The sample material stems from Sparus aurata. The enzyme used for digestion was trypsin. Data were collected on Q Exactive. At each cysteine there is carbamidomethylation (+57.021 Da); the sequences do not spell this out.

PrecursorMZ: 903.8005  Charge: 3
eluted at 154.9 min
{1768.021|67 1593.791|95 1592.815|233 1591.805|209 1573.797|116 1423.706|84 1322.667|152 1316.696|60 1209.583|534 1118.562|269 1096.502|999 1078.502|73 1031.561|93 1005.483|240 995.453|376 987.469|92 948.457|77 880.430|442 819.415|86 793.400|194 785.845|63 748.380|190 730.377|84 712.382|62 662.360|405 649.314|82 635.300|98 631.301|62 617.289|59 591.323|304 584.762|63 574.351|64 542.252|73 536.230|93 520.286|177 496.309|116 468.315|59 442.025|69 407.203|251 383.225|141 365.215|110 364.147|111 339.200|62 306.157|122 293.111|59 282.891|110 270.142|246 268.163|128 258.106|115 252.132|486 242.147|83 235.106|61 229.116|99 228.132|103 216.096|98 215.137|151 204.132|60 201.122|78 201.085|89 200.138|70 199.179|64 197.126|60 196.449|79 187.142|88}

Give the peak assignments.
a2+ = 187.142, b2-H2O+ = 197.126, internal EA = 201.085, b2+ = 215.137, internal AY = 235.106, internal AVA = 242.147, y4-NH3++ = 252.132, internal AEG = 258.106, b3-H2O+ = 268.163, internal PAT = 270.142, internal YE = 293.111, y2+ = 306.157, internal GIPA = 339.200, internal AYE = 364.147, internal IPAT = 383.225, y3+ = 407.203, internal PATLI = 496.309, y4+ = 520.286, y5+ = 591.323, b6-H2O+ = 631.301, b6+ = 649.314, y6+ = 662.360, b7-H2O+ = 730.377, b7+ = 748.380, y7+ = 793.400, b8+ = 819.415, y8+ = 880.430, b9+ = 948.457, b10-H2O+ = 987.469, y9+ = 995.453, b10+ = 1005.483, y10+ = 1096.502, b11+ = 1118.562, y11+ = 1209.583, y12+ = 1322.667, y13+ = 1423.706, y15-H2O+ = 1573.797, y15+ = 1591.805, y15+ isotope = 1592.815

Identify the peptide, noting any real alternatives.
LTAYEAVAEGIPATLITDSMAALTMR (0.99)

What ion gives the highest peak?
m/z 1096.502 is identified as y10+, representing the last 10 residues (TDSMAALTMR), charge 1+.

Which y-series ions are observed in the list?
y2, y3, y4, y5, y6, y7, y8, y9, y10, y11, y12, y13 and y15.

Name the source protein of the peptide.
Methylthioribose-1-phosphate isomerase (MRI1, A0A671TKU8), residues 204 to 229.

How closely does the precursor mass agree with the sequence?
The error is +1.2 ppm, given a calculated m/z of 903.7994.